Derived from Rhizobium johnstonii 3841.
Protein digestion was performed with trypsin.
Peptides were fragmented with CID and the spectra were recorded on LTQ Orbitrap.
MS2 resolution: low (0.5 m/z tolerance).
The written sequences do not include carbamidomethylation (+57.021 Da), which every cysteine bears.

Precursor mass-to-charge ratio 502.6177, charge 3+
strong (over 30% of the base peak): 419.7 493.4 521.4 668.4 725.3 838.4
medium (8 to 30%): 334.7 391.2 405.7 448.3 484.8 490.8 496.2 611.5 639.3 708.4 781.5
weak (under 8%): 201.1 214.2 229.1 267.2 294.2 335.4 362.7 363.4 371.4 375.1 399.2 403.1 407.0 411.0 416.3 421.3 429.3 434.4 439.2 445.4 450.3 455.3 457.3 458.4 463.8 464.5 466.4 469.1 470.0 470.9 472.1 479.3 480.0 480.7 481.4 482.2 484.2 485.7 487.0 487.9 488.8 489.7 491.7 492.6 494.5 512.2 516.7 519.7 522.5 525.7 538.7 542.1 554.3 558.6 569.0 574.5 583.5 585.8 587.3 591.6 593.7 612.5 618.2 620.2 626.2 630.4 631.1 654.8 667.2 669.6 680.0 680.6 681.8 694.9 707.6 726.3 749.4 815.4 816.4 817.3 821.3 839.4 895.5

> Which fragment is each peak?
294.2 is y(2) +M[+15.9949]K, 464.5 is y(4) +GI, 521.4 is y(5) +G, 668.4 is y(6) +F, 334.7 is y(6)^2, 781.5 is y(7) +I, 391.2 is y(7)^2, 895.5 is y(8) +N, 448.3 is y(8)^2, 639.3 is y(12)^2, 229.1 is b(2) +VE, 399.2 is b(4) +GI, 611.5 is b(6) +LV, 725.3 is b(7) +N, 838.4 is b(8) +I, 419.7 is b(8)^2, 493.4 is b(9)^2 +F, 708.4 is b(7)-NH3, 484.8 is b(9)-H2O^2 or b(9)-NH3^2, 522.5 is y(5)+i, 612.5 is b(6)+i, 669.6 is y(6)+i, 726.3 is b(7)+i, 839.4 is b(8)+i

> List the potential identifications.
#1 VEGILVNIFGGIM[+15.9949]K (0.99)

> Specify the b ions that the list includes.
b2, b4, b6, b7, b8 and b9.

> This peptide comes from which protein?
Succinate--CoA ligase [ADP-forming] subunit beta (sucC, Q1MAW1), residues 321 to 334.

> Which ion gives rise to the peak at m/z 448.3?
The peak at m/z 448.3 is assigned to y(8)^2, which represents the last 8 residues (NIFGGIMK), charge 2+.

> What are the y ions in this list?
y2, y4, y5, y6, y7, y8 and y12.